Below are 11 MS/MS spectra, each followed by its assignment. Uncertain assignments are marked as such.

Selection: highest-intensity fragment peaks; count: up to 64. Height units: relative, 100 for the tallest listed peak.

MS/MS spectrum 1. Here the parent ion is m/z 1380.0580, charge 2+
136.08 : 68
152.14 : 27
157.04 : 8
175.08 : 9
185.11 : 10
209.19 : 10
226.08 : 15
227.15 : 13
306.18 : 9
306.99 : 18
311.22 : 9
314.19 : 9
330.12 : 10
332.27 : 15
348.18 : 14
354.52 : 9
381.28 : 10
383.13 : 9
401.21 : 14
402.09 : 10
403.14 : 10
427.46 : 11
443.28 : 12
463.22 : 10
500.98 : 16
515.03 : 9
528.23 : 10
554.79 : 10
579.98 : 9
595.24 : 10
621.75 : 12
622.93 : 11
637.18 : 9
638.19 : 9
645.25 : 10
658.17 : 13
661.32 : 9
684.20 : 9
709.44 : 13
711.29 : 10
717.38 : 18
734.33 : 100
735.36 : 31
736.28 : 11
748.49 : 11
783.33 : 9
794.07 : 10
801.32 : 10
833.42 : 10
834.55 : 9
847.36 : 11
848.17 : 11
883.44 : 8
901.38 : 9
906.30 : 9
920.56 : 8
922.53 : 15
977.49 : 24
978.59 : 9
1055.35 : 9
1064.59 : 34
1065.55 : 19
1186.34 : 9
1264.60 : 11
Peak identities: none
Likeliest peptide: none found
Neutral mass: 2758.101 Da

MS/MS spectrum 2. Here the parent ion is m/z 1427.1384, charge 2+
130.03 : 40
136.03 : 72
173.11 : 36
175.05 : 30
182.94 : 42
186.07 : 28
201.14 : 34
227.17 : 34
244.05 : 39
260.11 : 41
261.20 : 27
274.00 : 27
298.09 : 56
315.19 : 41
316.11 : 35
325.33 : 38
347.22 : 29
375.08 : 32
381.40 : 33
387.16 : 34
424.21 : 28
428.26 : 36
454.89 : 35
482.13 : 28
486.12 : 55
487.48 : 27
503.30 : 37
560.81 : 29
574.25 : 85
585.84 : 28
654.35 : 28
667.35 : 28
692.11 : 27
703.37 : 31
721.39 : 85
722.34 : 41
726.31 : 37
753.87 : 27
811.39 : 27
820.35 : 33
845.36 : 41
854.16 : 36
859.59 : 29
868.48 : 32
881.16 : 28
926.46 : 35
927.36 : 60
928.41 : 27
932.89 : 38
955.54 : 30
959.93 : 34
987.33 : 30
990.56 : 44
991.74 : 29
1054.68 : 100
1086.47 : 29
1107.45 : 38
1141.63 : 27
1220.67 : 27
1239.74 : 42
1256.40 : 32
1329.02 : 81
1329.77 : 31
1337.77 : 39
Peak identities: none
Likeliest peptide: unidentified
Neutral mass: 2852.262 Da

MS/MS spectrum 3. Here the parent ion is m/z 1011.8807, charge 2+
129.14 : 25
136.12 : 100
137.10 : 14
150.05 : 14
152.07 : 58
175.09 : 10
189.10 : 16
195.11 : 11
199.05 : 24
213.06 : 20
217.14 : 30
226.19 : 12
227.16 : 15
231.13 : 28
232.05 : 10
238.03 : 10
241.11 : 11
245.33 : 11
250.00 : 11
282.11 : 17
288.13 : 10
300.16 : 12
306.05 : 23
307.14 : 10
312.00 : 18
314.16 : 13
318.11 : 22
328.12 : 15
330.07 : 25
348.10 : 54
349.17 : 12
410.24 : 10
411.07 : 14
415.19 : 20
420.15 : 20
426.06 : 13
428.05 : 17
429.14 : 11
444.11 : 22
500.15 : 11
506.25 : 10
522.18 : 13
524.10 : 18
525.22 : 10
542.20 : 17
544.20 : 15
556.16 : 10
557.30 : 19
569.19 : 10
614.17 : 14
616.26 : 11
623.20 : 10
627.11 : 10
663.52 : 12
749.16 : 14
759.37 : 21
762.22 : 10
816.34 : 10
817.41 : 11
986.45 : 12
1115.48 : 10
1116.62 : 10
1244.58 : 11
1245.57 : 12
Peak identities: none
Likeliest peptide: none found
Neutral mass: 2021.747 Da

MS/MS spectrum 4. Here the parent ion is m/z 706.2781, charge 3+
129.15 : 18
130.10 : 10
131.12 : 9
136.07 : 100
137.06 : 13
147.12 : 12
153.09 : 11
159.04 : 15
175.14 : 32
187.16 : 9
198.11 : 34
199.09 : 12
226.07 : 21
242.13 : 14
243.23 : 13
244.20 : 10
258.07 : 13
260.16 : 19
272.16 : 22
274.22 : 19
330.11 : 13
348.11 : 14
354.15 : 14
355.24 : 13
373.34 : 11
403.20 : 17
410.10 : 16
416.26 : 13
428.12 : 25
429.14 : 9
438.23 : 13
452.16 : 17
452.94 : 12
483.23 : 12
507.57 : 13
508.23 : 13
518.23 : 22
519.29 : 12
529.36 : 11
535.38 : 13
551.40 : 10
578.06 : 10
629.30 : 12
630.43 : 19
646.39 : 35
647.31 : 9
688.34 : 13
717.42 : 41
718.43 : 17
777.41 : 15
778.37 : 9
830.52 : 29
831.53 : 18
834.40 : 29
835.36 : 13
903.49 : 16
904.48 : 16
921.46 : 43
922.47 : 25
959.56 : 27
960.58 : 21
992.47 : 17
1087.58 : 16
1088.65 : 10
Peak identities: 175.14 (y_1 +R); 274.22 (y_2 +V); 403.20 (y_3 +E); 518.23 (y_4 +D); 646.39 (y_5 +Q); 777.41 (y_6 +M); 834.40 (y_7 +G); 921.46 (y_8 +S); 992.47 (y_9 +A); 159.04 (b_2 +SA); 260.16 (b_3 +T); 373.34 (b_4 +L); 629.30 (y_5-NH3); 242.13 (b_3-H2O); 529.36 (b_6-H3PO4); 647.31 (y_5 13C); 778.37 (y_6 13C); 835.36 (y_7 13C)
Likeliest peptide: SATLSS[+79.9663]TES[+79.9663]TASGMQDEVR - 0.25; SATLSST[+79.9663]ES[+79.9663]TASGMQDEVR - 0.20; SATLS[+79.9663]STES[+79.9663]TASGMQDEVR - 0.15; SATLSS[+79.9663]TEST[+79.9663]ASGMQDEVR - 0.05
The doubt is over which residue is modified.
Neutral mass: 2115.812 Da

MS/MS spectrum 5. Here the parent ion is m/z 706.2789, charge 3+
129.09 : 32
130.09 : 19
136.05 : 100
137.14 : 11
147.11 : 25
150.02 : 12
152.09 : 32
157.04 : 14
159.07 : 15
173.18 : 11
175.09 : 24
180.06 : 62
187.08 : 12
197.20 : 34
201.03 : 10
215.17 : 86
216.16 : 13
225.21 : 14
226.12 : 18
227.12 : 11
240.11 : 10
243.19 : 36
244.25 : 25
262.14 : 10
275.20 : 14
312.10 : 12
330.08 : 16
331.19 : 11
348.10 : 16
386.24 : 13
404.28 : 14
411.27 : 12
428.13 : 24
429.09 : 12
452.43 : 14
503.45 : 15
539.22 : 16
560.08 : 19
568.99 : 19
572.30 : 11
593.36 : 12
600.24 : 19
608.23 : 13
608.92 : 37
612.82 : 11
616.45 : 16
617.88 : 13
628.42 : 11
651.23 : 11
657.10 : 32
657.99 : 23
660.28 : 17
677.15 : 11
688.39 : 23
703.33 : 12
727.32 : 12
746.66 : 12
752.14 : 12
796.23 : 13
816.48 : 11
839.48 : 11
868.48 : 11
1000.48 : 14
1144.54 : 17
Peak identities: none
Likeliest peptide: unidentified
Neutral mass: 2115.815 Da

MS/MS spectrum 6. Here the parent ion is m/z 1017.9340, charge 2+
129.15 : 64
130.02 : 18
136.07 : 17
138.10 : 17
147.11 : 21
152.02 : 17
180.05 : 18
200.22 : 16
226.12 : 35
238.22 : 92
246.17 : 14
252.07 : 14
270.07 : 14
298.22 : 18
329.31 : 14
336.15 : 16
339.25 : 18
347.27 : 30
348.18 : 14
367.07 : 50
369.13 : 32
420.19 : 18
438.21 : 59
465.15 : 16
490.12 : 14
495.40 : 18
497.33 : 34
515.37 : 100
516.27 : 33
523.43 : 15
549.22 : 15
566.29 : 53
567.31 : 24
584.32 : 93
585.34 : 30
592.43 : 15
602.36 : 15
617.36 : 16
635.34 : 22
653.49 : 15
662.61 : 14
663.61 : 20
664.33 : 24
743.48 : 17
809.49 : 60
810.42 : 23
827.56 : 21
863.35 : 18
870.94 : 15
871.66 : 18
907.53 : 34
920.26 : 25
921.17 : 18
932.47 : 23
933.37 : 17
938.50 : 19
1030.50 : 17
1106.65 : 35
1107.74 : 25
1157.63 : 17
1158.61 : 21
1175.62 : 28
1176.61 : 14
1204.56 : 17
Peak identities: 147.11 (y_1 +K); 246.17 (y_2 +V); 347.27 (y_3 +T); 515.37 (y_5 +PA); 810.42 (y_7 +KS[+79.9663]); 907.53 (y_8 +P); 1204.56 (y_11 +PAE); 336.15 (b_3 +S[+79.9663]PA); 465.15 (b_4 +E); 664.33 (b_6 +AK); 129.15 (y_1-H2O); 329.31 (y_3-H2O); 497.33 (y_5-H2O); 584.32 (y_6-H3PO4); 809.49 (y_8-H3PO4); 938.50 (y_9-H3PO4); 1106.65 (y_11-H3PO4); 238.22 (b_3-H3PO4); 367.07 (b_4-H3PO4); 438.21 (b_5-H3PO4); 566.29 (b_6-H3PO4); 1030.50 (b_10-H3PO4); 516.27 (y_5 13C); 567.31 (b_6-H3PO4 13C); 585.34 (y_6-H3PO4 13C)
Likeliest peptide: S[+79.9663]PAEAKS[+79.9663]PAEPKS[+79.9663]PATVK - 0.85; S[+79.9663]PAEAKS[+79.9663]PAEPKSPAT[+79.9663]VK - 0.15
The doubt is over which residue is modified.
Modified residues: phosphorylation on S1, phosphorylation on S7 and phosphorylation on S13; Neutral mass: 2033.853 Da

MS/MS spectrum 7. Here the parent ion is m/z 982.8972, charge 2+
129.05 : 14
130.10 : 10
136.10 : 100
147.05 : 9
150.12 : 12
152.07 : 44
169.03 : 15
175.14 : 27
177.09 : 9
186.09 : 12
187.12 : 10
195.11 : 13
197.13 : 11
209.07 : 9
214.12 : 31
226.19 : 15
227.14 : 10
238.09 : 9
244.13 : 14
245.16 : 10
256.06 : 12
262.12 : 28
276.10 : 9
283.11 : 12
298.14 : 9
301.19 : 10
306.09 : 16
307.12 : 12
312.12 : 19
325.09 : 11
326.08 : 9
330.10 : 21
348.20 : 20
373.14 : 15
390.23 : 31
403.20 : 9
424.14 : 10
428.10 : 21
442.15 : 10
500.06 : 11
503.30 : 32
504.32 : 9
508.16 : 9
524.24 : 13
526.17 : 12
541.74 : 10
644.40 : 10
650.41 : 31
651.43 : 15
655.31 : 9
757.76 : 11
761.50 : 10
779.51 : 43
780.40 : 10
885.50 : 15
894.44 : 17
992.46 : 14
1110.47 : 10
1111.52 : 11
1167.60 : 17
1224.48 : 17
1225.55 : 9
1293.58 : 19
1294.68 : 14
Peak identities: 175.14 (y_1 +R); 262.12 (y_2 +S); 390.23 (y_3 +Q); 503.30 (y_4 +L); 650.41 (y_5 +F); 779.51 (y_6 +E); 894.44 (y_7 +D); 1110.47 (y_9 +ES); 1167.60 (y_10 +G); 1224.48 (y_11 +G); 214.12 (b_2 +VN); 301.19 (b_3 +S); 244.13 (y_2-H2O); 1293.58 (y_12-H3PO4); 197.13 (b_2-NH3); 283.11 (b_3-H2O); 428.10 (b_5-NH3); 186.09 (a_2); 504.32 (y_4 13C); 651.43 (y_5 13C); 780.40 (y_6 13C); 1225.55 (y_11 13C); 1294.68 (y_12-H3PO4 13C)
Likeliest peptide: VNSSGES[+79.9663]GGESDEFLQSR - 0.55; VNSS[+79.9663]GESGGESDEFLQSR - 0.35; VNS[+79.9663]SGESGGESDEFLQSR - 0.10
The doubt is over which residue is modified.
Neutral mass: 1963.780 Da

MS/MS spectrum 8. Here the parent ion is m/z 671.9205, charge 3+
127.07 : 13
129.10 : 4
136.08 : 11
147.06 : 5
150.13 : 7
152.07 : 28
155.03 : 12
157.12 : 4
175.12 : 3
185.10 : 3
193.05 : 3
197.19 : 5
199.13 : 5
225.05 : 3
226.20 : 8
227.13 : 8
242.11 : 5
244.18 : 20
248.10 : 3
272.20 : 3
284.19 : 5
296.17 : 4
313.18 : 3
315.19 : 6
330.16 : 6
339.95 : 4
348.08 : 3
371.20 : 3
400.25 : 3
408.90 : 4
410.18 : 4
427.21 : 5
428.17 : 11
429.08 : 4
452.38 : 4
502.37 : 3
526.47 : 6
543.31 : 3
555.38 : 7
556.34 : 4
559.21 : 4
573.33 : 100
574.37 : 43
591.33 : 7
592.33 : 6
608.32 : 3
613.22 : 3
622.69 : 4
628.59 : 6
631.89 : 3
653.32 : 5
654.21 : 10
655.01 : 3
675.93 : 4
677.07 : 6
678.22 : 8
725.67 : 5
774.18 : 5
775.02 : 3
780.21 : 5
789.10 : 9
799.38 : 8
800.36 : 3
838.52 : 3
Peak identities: 147.06 (y_1 +K); 244.18 (y_2 +P); 315.19 (y_3 +A); 452.38 (y_4 +H); 155.03 (b_2 +GP); 242.11 (b_3 +S); 789.10 (y_15-H3PO4^2); 428.17 (b_10-H3PO4^2); 127.07 (a_2)
Likeliest peptide: GPSPEGS[+79.9663]SSSESS[+79.9663]PEHAPK - 0.15; GPSPEGSSSS[+79.9663]ESS[+79.9663]PEHAPK - 0.15; GPSPEGSSS[+79.9663]SESS[+79.9663]PEHAPK - 0.10; GPSPEGSS[+79.9663]SSESS[+79.9663]PEHAPK - 0.10
The doubt is over which residue is modified.
Neutral mass: 2012.740 Da

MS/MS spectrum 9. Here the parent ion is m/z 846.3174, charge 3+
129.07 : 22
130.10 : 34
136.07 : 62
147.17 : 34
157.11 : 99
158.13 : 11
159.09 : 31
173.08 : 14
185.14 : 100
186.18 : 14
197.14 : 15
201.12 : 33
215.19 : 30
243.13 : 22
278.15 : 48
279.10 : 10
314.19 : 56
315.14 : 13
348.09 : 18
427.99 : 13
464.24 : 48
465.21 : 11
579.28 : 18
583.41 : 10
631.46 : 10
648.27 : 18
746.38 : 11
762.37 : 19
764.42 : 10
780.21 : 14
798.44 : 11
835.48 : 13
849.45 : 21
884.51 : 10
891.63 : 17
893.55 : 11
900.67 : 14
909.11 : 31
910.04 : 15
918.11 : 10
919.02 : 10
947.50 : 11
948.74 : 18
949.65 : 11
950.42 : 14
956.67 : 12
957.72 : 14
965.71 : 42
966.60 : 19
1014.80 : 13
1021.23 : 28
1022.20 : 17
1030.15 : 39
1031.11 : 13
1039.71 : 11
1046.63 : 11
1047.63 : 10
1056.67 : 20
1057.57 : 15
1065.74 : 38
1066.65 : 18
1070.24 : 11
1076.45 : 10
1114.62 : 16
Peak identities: 147.17 (y_1 +K); 278.15 (y_2 +M); 464.24 (y_3 +W); 579.28 (y_4 +D); 746.38 (y_5 +S[+79.9663]); 185.14 (b_2 +IA); 314.19 (b_3 +E); 129.07 (y_1-H2O); 130.10 (y_1-NH3); 648.27 (y_5-H3PO4); 762.37 (y_6-H3PO4); 849.45 (y_7-H3PO4); 950.42 (y_8-H3PO4); 157.11 (a_2); 159.09 (immonium W); 465.21 (y_3 13C)
Likeliest peptide: IAELEEERS[+79.9663]QGS[+79.9663]TSNS[+79.9663]DWMK - 0.55; IAELEEERS[+79.9663]QGS[+79.9663]TS[+79.9663]NSDWMK - 0.25; IAELEEERS[+79.9663]QGST[+79.9663]SNS[+79.9663]DWMK - 0.05
The doubt is over which residue is modified.
Neutral mass: 2535.930 Da

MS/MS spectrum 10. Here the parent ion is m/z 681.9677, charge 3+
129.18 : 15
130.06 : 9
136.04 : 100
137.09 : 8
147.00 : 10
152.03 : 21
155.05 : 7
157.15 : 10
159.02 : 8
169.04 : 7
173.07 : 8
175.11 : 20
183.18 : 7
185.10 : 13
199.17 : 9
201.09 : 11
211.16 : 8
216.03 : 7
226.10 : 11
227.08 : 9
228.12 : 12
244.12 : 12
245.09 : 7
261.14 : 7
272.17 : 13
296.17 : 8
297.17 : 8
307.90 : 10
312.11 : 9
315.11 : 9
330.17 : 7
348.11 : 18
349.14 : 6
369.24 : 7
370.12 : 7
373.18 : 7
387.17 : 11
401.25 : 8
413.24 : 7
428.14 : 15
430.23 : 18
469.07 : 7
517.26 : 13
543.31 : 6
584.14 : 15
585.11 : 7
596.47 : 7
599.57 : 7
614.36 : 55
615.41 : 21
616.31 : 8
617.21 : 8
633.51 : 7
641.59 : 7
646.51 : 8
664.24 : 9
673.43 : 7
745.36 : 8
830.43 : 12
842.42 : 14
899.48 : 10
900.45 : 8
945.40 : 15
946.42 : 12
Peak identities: 175.11 (y_1 +R); 430.23 (y_4 +PSA); 517.26 (y_5 +S); 614.36 (y_6 +P); 307.90 (y_6^2); 745.36 (y_7 +M); 373.18 (y_7^2); 842.42 (y_8 +P); 899.48 (y_9 +G); 228.12 (b_2 +IN); 315.11 (b_3 +S); 157.15 (y_1-H2O); 413.24 (y_4-NH3); 211.16 (b_2-NH3); 615.41 (y_6 13C)
Likeliest peptide: INSVSSQFS[+79.9663]DGPMPSPSAR - 0.40; INSVS[+79.9663]SQFSDGPMPSPSAR - 0.25; INSVSS[+79.9663]QFSDGPMPSPSAR - 0.20; INS[+79.9663]VSSQFSDGPMPSPSAR - 0.10
The doubt is over which residue is modified.
Neutral mass: 2042.881 Da

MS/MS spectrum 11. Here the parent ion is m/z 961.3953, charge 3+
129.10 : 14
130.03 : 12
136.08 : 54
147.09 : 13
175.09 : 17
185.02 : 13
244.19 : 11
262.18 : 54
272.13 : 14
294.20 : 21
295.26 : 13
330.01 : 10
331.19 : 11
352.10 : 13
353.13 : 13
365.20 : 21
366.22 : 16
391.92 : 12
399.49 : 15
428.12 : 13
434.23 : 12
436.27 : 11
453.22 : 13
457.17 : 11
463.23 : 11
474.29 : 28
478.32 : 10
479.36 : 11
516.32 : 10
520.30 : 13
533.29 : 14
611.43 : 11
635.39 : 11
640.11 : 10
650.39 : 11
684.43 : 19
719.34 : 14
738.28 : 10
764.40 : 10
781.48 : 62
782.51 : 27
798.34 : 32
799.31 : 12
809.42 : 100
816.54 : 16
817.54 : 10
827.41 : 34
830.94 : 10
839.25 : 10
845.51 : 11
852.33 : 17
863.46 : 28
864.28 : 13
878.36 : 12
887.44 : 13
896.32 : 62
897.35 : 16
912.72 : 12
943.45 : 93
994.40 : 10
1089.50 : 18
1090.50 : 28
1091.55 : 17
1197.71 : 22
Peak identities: none
Likeliest peptide: unknown
Neutral mass: 2881.164 Da

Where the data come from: Sample species: Mus musculus. Data were collected on Orbitrap Fusion Lumos. Fragment masses are of low resolution, good to about 0.5 m/z.